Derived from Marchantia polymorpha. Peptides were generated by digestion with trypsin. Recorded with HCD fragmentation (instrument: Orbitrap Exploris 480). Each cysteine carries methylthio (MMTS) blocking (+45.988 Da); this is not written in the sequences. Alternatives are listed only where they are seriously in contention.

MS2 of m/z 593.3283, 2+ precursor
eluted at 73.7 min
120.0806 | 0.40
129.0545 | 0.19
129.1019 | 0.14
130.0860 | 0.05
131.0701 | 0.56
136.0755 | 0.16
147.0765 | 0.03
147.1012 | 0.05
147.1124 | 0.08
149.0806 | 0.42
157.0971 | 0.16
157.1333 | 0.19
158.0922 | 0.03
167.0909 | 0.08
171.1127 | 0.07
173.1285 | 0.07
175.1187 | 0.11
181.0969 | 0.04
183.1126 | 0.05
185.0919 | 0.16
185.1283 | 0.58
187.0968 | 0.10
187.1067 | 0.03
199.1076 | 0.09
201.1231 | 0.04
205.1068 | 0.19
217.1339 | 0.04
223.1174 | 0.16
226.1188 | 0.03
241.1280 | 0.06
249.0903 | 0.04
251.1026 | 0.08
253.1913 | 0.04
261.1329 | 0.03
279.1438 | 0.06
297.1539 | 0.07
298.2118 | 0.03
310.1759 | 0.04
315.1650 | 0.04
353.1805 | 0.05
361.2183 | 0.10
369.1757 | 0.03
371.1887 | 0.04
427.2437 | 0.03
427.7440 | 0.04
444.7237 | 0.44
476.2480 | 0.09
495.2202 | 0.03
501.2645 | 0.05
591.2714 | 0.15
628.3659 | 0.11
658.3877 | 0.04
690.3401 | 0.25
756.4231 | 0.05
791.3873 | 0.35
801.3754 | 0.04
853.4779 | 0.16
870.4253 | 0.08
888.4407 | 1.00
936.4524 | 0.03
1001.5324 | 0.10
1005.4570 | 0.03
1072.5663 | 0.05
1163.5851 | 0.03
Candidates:
* IALPTVDDSVR - 0.99
PTMs: none; Theoretical neutral mass: 1184.6401 Da; Precursor error: +1.6 ppm; Share of listed intensity explained: 49%; Protein: non-specific serine/threonine protein kinase (AXG93_1962s1450, A0A176WDH3); Location: 62-72; Measured neutral mass: 1184.642 Da
Annotation: y(8) (888.4407), b(2) (185.1283), y(8)(2+) (444.7237), y(7) (791.3873), y(6) (690.3401), a(2) (157.1333), y(5) (591.2714), y(1) (175.1187), y(9) (1001.5324), y(3) (361.2183), y(4) (476.2480), internal PT (199.1076), y(8)-18 (870.4253), internal TV-28 (173.1285), internal PT-28 (171.1127), y(10) (1072.5663), internal TV-18 (183.1126), y(9)(2+) (501.2645), internal PT-18 (181.0969), internal TV (201.1231), y(1)-17 (158.0922), b(3) (298.2118), internal SV (187.1067)